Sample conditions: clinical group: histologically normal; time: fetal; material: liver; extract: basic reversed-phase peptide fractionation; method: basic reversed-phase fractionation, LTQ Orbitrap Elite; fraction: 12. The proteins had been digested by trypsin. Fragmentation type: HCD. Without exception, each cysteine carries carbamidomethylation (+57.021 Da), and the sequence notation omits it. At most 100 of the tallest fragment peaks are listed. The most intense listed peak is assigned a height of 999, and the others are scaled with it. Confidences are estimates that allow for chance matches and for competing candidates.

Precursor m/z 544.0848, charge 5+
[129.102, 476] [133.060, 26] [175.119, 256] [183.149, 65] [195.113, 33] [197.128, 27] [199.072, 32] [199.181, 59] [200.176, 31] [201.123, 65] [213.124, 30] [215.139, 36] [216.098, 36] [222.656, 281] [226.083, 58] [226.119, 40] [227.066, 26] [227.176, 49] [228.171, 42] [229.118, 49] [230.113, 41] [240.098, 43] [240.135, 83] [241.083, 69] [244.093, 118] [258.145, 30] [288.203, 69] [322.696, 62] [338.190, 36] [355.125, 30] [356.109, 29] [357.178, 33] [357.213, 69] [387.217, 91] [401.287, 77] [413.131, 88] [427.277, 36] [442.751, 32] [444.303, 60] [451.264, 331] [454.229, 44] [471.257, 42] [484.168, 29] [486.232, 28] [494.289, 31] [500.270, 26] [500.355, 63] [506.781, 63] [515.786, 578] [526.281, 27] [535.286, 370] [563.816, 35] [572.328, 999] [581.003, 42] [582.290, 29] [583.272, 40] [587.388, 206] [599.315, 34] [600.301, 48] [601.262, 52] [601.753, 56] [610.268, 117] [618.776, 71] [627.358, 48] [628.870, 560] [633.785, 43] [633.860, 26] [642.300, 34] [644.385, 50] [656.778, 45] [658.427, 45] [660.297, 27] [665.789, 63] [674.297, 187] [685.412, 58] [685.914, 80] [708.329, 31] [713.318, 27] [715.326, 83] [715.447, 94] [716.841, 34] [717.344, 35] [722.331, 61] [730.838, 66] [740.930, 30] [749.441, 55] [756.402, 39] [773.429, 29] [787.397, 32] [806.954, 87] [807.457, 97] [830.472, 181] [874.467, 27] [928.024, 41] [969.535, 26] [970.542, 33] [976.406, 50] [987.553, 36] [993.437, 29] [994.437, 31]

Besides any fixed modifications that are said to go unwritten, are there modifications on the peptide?
Yes, list oxidation on M7.

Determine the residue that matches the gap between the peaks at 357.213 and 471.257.
The observed gap, 114.044, agrees with the residue mass of asparagine (N), 114.043.

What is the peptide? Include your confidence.
#1 KVENEDM[Oxidation]NKDQILLEKEAELRR - 99%

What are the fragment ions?
175.12: y1; 199.18: int(IL-CO); 200.18: a2; 201.12: int(VE-CO); 216.10: int(EN-CO); 222.66: y3 2+; 226.08: int(EN-H2O); 227.18: int(IL); 228.17: b2; 229.12: int(VE); 240.14: int(EK-H2O); 244.09: int(EN); 258.15: int(EK); 322.70: y5 2+; 357.18: int(DQI); 357.21: b3; 387.22: y6 2+; 427.28: y3-NH3; 442.75: y7-NH3 2+; 444.30: y3; 451.26: y7 2+; 454.23: b4-NH3; 471.26: b4; 486.23: int(NKDQ); 500.27: int(LEKE); 506.78: y8-H2O 2+; 515.79: y8 2+; 563.82: y9-NH3 2+; 572.33: y9 2+; 581.00: y14 3+; 582.29: b5-H2O; 583.27: b5-NH3; 600.30: b5; 601.26: b10-H2O 2+; 601.75: b10-NH3 2+; 610.27: b10 2+; 627.36: y5-NH3; 628.87: y10 2+; 644.39: y5; 665.79: b11-NH3 2+; 674.30: b11 2+; 685.41: y11 2+; 685.91: y11 2+ 13C; 715.33: b6; 722.33: b12-NH3 2+; 730.84: b12 2+; 740.93: y12-NH3 2+; 749.44: y12 2+; 756.40: y6-NH3; 773.43: y6; 787.40: y19 3+; 806.95: y13 2+; 807.46: y13 2+ 13C; 928.02: y15 2+; 976.41: b8

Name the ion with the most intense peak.
The identity of the m/z 572.328 peak is y9 2+: the last 9 residues (LEKEAELRR), charge 2+.

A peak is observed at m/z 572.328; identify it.
What appears at m/z 572.328 is y9 2+, namely the last 9 residues (LEKEAELRR), charge 2+.